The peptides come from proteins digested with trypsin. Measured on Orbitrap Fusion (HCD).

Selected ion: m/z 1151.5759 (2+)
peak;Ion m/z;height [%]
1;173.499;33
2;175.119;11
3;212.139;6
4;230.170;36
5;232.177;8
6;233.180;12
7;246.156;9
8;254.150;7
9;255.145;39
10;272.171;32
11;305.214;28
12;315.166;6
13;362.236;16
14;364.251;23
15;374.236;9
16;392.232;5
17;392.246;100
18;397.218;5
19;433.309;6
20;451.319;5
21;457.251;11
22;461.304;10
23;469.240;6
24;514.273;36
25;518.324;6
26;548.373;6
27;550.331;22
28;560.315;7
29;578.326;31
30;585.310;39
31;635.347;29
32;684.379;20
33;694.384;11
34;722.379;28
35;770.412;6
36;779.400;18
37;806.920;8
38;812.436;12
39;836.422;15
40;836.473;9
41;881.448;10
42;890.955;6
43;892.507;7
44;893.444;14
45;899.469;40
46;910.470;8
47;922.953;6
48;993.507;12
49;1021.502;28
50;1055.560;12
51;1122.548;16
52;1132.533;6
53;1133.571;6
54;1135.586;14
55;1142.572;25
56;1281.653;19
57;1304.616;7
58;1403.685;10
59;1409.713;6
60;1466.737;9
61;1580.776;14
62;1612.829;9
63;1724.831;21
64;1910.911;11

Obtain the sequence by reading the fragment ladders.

A neutral mass of 2301.137 Da follows from the precursor at m/z 1151.5759 with charge 2+.

y ions read from the C-terminal end; the starting point is water plus a proton (19.018):
y1 175.119: +156.101 = R
y2 272.171: +97.052 = P
y4 457.251: +185.080 = tentatively A + N, or G + Q, order unknown
y5 514.273: +57.022 = G
y6 585.310: +71.037 = A
y7 684.379: +99.069 = V
y8 812.436: +128.057 = Q
y9 899.469: +87.033 = S
y(n) 1055.560: +156.091 = tentatively R, or G + V, order unknown
y(n) 1281.653: +226.093 = tentatively E + P, order unknown
y(n) 1409.713: +128.060 = Q
y(n) 1466.737: +57.024 = G
y(n) 1580.776: +114.039 = perhaps N, or G + G
y(n) 1724.831: +144.055 = tentatively G + S, order unknown
y(n) 1910.911: +186.080 = W
From: last y ion; to: whole peptide (MH+); difference: 391.23 = S with the terminal +304.21

Take a proton (1.007) as the start and read the b series from the N-terminus:
b1 392.246: +391.239 = S with the terminal +304.21
b2 578.326: +186.080 = W
b3 635.347: +57.021 = G
b4 722.379: +87.032 = S
b5 779.400: +57.021 = G
b6 836.422: +57.022 = G
b7 893.444: +57.022 = G
b8 1021.502: +128.058 = Q
b(n) 1304.616: +283.114 = tentatively P + W, order unknown
b(n) 1403.685: +99.069 = V

Given the precursor mass, the b ion at 1304.616 and the y ion at 1055.560 break bonds that are 57.02 apart: G

Putting the steps together: (tmtpro)-SWGSGGGQ{226.093}GVSQVAG{185.080}PR. This is not a full sequence.

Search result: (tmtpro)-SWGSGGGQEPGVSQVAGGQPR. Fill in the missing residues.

- EP: calculated 226.095, observed 226.093
- GQ: calculated 185.080, observed 185.080
Calculated mass 2301.142 Da; observed 2301.137 Da.

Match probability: 0.99
Peak annotations:
ion	m/z
b1	392.25
y9	899.47
y6	585.31
y2-NH3	255.15
y5	514.27
y2	272.17
b2	578.33
b3	635.35
tag ion	305.21
b4	722.38
b8	1021.50
precursor-H2O^2	1142.57
a1	364.25
a2	550.33
y19	1724.83
y7	684.38
y13	1281.65
b5	779.40
b6	836.42
y12-NH3	1135.59
y17	1580.78
b7	893.44
a8	993.51
y8	812.44
y11	1055.56
y1	175.12
y4	457.25
y20	1910.91
a4	694.38
b12	1403.69
y15	1466.74
b2-H2O	560.32
b11	1304.62
internal-PGV	254.15
y14	1409.71
internal-VSQ	315.17
internal-PGVSQ	469.24
b9-H2O	1132.53